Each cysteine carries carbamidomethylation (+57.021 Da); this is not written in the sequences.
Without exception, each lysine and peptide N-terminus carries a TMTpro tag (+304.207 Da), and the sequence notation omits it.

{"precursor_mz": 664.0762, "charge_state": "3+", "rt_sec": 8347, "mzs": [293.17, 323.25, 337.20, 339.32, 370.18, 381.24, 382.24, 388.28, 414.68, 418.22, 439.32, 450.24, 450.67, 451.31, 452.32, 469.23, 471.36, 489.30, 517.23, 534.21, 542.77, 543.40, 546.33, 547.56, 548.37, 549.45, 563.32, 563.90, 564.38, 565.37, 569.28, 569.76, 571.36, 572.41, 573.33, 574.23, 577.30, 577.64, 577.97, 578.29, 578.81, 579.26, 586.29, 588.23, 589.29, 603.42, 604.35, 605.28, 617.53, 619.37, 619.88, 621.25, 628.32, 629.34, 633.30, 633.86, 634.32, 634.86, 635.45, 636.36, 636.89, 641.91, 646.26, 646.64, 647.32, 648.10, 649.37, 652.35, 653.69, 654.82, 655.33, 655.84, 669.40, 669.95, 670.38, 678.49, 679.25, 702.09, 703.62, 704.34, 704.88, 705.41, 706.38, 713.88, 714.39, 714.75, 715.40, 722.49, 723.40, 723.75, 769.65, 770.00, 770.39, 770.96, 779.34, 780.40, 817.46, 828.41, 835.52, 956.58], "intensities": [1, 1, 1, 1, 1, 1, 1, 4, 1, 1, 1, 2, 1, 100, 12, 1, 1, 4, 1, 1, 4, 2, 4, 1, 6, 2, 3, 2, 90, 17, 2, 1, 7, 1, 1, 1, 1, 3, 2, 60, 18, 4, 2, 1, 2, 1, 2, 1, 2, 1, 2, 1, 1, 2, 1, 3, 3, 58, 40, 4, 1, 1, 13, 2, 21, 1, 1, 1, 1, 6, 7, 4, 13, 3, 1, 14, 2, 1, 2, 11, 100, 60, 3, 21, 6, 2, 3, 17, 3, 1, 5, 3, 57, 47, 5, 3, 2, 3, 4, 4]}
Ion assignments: 451.31: y1 | 564.38: y2 | 635.45: y3 | 722.49: y4 | 835.52: y5 | 489.30: b2 | 828.41: b5 | 956.58: b6 | 542.77: b7++ | 578.29: b8++ | 634.86: b9++ | 678.49: b10++ | 713.88: b11++ | 770.39: b12++ | 704.34: y4-H2O | 669.40: b10-H2O++ | 704.88: b11-H2O++ | 452.32: y1 isotope | 565.37: y2 isotope | 636.36: y3 isotope | 723.40: y4 isotope
Ranking:
1. ALPELQQALSALK [very strong, 99%]
Modified residues: only the fixed ones
Calculated monoisotopic mass: 1989.2120 Da
Precursor error: -2.6 ppm
Organism: Homo sapiens
Measured neutral mass: 1989.207 Da
Residues the ladder does not order: A1-L2, P3-L5

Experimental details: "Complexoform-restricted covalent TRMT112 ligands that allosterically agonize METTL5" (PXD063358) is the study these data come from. This sample is of Homo sapiens origin. Recorded for this sample: strain: Ramos; material: cells; extract: streptavidin enrichment of probe-labelled proteins (protein-directed ABPP); method: TMT multiplex, MS3, Orbitrap; multiplexed conditions: DMSO or competitors FWG-1A, FWG-1B, FWG-2A, FWG-2B (50 µM, 3 h) followed by alkyne probes FWG-3A, FWG-3B, FWG-4A, FWG-4B (10 µM, 1 h); fraction: 10. Digested with trypsin. Fragmentation by CID. Fragment masses are of low resolution, good to about 0.5 m/z.